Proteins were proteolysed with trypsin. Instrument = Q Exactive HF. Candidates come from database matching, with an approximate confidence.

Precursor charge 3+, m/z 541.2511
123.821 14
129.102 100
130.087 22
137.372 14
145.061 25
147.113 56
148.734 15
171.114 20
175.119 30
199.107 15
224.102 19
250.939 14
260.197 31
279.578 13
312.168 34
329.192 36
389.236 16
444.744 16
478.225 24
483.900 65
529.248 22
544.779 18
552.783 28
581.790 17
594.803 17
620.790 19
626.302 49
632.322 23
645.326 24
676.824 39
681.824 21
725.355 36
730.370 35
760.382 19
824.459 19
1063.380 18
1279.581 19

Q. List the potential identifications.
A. {"DGPTM(ox)SEKQQDELK": 0.99}

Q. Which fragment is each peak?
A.
- 147.113: y1
- 260.197: y2
- 389.236: y3
- 632.322: y5
- 760.382: y6
- 444.744: y7²⁺
- 552.783: y9²⁺
- 626.302: y10²⁺
- 676.824: y11²⁺
- 725.355: y12²⁺
- 483.900: y12³⁺
- 129.102: y1-H2O
- 130.087: y1-NH3
- 145.061: a2